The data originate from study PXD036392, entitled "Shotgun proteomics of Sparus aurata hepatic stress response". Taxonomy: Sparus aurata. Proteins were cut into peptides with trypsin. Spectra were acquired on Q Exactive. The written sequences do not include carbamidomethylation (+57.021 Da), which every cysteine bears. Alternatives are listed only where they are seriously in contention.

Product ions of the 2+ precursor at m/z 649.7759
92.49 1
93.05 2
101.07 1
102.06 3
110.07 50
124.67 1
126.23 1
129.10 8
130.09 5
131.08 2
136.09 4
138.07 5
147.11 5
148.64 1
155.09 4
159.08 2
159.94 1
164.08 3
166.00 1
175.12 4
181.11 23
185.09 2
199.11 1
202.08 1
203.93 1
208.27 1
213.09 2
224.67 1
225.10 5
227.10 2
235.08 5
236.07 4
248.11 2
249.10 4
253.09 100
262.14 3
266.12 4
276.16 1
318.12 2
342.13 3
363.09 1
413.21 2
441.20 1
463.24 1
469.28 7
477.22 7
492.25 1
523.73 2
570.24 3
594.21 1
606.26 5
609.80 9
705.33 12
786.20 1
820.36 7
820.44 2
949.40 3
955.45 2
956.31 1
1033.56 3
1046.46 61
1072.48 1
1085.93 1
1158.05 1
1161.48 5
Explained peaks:
y1+ +R 175.12
y4+ +AAC 477.22
y5+ +E 606.26
y6+ +V 705.33
y7+ +D 820.36
y8+ +E 949.40
y9+ +P 1046.46
y9++ 523.73
y10+ +D 1161.48
b2+ +HD 253.09
b5+ +PED 594.21
y2-NH3+ 318.12
b2-H2O+ 235.08
a2+ 225.10
DP-CO internal 185.09
PE-CO internal 199.11
DP internal 213.09
PE internal 227.10
DPE internal 342.13
PEDV internal 441.20
PEDVE internal 570.24
immonium E 102.06
immonium H 110.07
Suggested sequence: HDPEDVEAACR - 99%
Modifications: only the fixed ones | Elemental formula: C51H79N17O21S | Calculated mass: 1297.5357 Da | Mass error: +1.2 ppm | Matched intensity: 69% | Backbone bonds with an ion: 8 of 10 | Species: Sparus aurata | Precursor neutral mass: 1297.537 Da | Residues the ladder does not order: A8-C10